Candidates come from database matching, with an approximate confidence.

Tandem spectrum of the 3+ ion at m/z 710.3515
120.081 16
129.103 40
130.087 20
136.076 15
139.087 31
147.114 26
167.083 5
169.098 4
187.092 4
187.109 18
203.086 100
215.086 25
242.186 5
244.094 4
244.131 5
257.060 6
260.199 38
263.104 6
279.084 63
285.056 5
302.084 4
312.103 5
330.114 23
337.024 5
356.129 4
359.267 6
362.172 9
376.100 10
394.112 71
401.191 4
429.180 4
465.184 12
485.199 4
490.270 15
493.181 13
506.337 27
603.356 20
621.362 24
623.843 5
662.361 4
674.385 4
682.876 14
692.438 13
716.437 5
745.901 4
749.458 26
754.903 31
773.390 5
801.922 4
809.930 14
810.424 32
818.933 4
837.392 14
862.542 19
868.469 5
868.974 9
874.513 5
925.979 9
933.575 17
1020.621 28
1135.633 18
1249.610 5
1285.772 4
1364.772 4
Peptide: M(ox)MDVQGSTQDSAIKDFVLK [0.55]; else MM(ox)DVQGSTQDSAIKDFVLK [0.40]
The peaks do not settle the modification site.
Taxon: Homo sapiens
Peaks accounted for (top candidate): F immonium at 120.081, y(1)-18 at 129.103, y(1)-17 at 130.087, y(1) at 147.114, b(2)-64 at 215.086, y(2)-18 at 242.186, int(QD) at 244.094, int(KD) at 244.131, y(2) at 260.199, int(DF) at 263.104, b(2) at 279.084, b(3)-64 at 330.114, y(3) at 359.267, int(DFV) at 362.172, b(3)-18 at 376.100, b(3) at 394.112, b(4)-64 at 429.180, a(4) at 465.184, int(KDFV) at 490.270, b(4) at 493.181, y(4) at 506.337, y(5)-18 at 603.356, y(5) at 621.362, y(11)-17^2 at 623.843, y(12)^2 at 682.876, y(14)-18^2 at 745.901, y(6) at 749.458, y(14)^2 at 754.903, y(15)-18^2 at 809.930, y(15)-17^2 at 810.424, y(15)^2 at 818.933, y(7) at 862.542, y(16)^2 at 868.469, y(16)^2 iso1 at 868.974, y(17)^2 at 925.979, y(8) at 933.575, y(9) at 1020.621, y(10) at 1135.633

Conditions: Species of origin: Homo sapiens. The method of fragmentation was HCD.